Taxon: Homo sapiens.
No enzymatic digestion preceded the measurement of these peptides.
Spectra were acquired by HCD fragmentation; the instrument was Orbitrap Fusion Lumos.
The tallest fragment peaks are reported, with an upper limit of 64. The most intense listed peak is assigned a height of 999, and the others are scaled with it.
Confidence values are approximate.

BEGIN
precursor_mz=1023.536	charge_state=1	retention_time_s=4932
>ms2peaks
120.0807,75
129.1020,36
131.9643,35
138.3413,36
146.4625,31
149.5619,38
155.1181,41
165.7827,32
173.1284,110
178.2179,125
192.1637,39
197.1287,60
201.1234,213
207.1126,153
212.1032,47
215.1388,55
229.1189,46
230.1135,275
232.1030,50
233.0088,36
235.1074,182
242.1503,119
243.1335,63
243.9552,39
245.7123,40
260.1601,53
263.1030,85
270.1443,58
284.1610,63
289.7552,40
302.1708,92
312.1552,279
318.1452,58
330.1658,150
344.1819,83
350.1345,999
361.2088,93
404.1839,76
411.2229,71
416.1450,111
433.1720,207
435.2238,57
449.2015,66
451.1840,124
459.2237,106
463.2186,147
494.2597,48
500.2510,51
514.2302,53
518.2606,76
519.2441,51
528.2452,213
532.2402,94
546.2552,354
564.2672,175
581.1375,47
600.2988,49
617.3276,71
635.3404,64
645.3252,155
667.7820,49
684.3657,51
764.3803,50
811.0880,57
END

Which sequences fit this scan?
SFDLTVTQL (confidence 0.99)

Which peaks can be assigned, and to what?
mz,ion
350.1345,b3
546.2552,b5-H2O
312.1552,int(DLT-H2O)
235.1074,b2
564.2672,b5
645.3252,b6-H2O
207.1126,a2
330.1658,int(DLT)
463.2186,b4
242.1503,y2-H2O
361.2088,y3
302.1708,int(TVT)
120.0807,immonium F
284.1610,int(TVT-H2O)
435.2238,a4
260.1601,y2
764.3803,b7

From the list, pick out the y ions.
y2 and y3.